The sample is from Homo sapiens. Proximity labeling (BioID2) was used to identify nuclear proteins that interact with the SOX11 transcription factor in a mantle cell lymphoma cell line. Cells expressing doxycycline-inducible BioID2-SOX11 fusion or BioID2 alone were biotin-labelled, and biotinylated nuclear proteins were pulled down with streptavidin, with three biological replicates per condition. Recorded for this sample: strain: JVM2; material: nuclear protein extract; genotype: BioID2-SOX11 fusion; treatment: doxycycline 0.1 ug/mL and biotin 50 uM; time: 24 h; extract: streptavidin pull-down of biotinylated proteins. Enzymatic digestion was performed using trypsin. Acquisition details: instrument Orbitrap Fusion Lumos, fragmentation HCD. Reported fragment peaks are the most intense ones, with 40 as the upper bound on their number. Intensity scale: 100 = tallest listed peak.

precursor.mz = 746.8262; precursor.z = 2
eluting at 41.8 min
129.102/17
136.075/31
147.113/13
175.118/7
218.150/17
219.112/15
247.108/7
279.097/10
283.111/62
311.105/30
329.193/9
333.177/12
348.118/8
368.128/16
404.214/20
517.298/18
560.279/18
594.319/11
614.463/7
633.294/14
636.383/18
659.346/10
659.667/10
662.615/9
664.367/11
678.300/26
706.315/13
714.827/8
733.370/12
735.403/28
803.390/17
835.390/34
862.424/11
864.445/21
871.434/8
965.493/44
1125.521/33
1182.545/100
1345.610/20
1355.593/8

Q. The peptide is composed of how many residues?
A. It has 13 residues.

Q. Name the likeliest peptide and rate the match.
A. M(+15.99)YGC(+57.02)TEAFLADAK - confident

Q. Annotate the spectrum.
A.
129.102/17 y_1-H2O
136.075/31 Y immonium
147.113/13 y_1
175.118/7 unknown
218.150/17 y_2
219.112/15 int. AF
247.108/7 b_2-CH4SO
279.097/10 unknown
283.111/62 a_2
311.105/30 b_2
329.193/9 unknown
333.177/12 y_3
348.118/8 unknown
368.128/16 b_3
404.214/20 y_4
517.298/18 y_5
560.279/18 unknown
594.319/11 unknown
614.463/7 unknown
633.294/14 unknown
636.383/18 unknown
659.346/10 unknown
659.667/10 unknown
662.615/9 unknown
664.367/11 y_6
678.300/26 unknown
706.315/13 unknown
714.827/8 precursor-CH4SO 2+
733.370/12 unknown
735.403/28 y_7
803.390/17 unknown
835.390/34 unknown
862.424/11 unknown
864.445/21 y_8
871.434/8 unknown
965.493/44 y_9
1125.521/33 y_10
1182.545/100 y_11
1345.610/20 y_12
1355.593/8 unknown

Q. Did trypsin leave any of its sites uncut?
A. The peptide contains none.